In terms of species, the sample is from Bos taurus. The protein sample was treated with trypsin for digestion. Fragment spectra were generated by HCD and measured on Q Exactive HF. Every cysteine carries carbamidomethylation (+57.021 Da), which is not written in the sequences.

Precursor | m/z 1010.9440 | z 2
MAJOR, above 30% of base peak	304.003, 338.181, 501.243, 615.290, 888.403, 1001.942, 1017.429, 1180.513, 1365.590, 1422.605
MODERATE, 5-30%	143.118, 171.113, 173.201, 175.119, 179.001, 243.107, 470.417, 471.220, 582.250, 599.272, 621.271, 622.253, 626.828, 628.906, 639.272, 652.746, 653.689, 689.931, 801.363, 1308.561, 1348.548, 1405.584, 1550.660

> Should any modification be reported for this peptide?
No, nothing to report.

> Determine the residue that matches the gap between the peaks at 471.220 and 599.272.
The spacing of 128.052 matches glutamine (Q), whose residue mass is 128.059.

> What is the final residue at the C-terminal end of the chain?
Arginine [R].

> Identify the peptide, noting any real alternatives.
* GLADNQGGQYESWNYYR, 0.99

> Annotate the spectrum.
175.119 y_1 +R, 338.181 y_2 +Y, 501.243 y_3 +Y, 615.290 y_4 +N, 801.363 y_5 +W, 888.403 y_6 +S, 1017.429 y_7 +E, 1180.513 y_8 +Y, 1308.561 y_9 +Q, 1365.590 y_10 +G, 1422.605 y_11 +G, 1550.660 y_12 +Q, 171.113 b_2 +GL, 471.220 b_5 +ADN, 599.272 b_6 +Q, 1348.548 y_10-NH3, 1405.584 y_11-NH3, 582.250 b_6-NH3, 639.272 b_7-NH3, 143.118 a_2, 1001.942 precursor-H2O^2+, 243.107 internal-NQ